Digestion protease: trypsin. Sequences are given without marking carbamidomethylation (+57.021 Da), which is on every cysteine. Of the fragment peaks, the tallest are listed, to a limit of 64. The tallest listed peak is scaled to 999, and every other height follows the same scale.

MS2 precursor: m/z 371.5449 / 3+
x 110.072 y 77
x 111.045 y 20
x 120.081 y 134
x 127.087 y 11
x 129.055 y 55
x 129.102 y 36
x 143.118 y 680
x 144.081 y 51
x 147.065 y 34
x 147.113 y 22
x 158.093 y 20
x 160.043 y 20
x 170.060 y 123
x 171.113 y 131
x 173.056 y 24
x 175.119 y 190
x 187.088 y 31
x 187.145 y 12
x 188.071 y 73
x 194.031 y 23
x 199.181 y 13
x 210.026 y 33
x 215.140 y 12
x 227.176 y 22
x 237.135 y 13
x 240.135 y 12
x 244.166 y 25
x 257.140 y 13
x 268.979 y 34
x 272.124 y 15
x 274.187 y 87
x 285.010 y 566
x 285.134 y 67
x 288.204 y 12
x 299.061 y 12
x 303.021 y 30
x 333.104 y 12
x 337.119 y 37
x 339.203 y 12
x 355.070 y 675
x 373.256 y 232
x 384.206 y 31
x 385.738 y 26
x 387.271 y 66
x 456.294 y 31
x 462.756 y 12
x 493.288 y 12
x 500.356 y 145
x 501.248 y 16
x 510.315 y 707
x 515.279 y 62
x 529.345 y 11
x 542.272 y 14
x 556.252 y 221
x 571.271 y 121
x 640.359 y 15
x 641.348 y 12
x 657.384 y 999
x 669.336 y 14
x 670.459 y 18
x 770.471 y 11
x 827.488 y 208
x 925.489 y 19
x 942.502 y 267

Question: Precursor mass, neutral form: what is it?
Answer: With 1.00728 as the proton mass, (m/z − 1.00728) × 3 = 1111.613 Da.

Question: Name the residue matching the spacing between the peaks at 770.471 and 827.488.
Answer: The gap comes to 57.017. The residue that fits is glycine (G), residue mass 57.021.

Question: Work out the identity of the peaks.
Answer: imm H at 110.072, imm F at 120.081, a2 at 143.118, y1-NH3 at 158.093, b2 at 171.113, internal DG at 173.056, y1 at 175.119, internal HV at 237.135, internal FH-CO at 257.140, internal VDG at 272.124, y2 at 274.187, internal FH at 285.134, y3 at 373.256, internal FHV at 384.206, y6(2+) at 385.738, y8-H2O(2+) at 462.756, y4-NH3 at 493.288, y4 at 510.315, y5-NH3 at 640.359, y5 at 657.384, y6 at 770.471, y7 at 827.488, y8-NH3 at 925.489

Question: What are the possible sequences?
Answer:
1. AVDGIFHVVR - 0.99